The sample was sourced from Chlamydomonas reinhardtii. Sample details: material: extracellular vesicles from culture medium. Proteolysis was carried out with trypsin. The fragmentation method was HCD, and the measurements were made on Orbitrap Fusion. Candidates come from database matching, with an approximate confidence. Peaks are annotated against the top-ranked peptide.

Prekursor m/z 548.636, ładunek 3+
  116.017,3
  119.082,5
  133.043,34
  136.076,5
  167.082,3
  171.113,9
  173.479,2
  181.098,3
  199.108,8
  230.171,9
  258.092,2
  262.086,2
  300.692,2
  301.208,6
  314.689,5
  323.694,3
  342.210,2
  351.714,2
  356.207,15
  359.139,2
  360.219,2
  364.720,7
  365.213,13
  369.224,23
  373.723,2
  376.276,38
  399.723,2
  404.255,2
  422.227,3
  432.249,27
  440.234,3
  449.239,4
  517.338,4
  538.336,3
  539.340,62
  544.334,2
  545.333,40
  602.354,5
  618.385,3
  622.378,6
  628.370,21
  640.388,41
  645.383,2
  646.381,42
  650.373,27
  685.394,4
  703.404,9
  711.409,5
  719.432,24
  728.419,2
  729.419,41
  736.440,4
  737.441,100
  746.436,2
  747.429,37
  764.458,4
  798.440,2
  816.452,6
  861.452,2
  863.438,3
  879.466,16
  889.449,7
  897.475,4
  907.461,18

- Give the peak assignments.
  m/z 133.043: C(cam) immonium
m/z 136.076: Y immonium
m/z 171.113: int(PT-CO)
m/z 181.098: int(PT-H2O)
m/z 199.108: int(PT)
m/z 230.171: cleaved tag
m/z 258.092: int(C[Carbamidomethyl]P)
m/z 262.086: int(TC[Carbamidomethyl])
m/z 301.208: b1
m/z 359.139: int(TC[Carbamidomethyl]P)
m/z 360.219: y4-H2O++
m/z 369.224: y4++
m/z 376.276: y1
m/z 404.255: a2
m/z 432.249: b2
m/z 440.234: y5-H2O++
m/z 449.239: y5++
m/z 517.338: a3
m/z 539.340: y2
m/z 545.333: b3
m/z 618.385: a4
m/z 622.378: y3-H2O
m/z 628.370: b4-H2O
m/z 640.388: y3
m/z 646.381: b4
m/z 719.432: y4-H2O
m/z 729.419: b5-H2O
m/z 737.441: y4
m/z 747.429: b5
m/z 879.466: y5-H2O
m/z 889.449: b6-H2O
m/z 897.475: y5
m/z 907.461: b6

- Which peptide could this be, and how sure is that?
  1) [TMT6plex]-AMLTTC[Carbamidomethyl]PTYK[TMT6plex]: 0.99

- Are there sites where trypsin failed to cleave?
  There are none.

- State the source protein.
  Uncharacterized protein (CHLRE_11g467721v5, A0A2K3D7U0), residues 279 to 288.

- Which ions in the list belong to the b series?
  b1, b2, b3, b4, b5 and b6.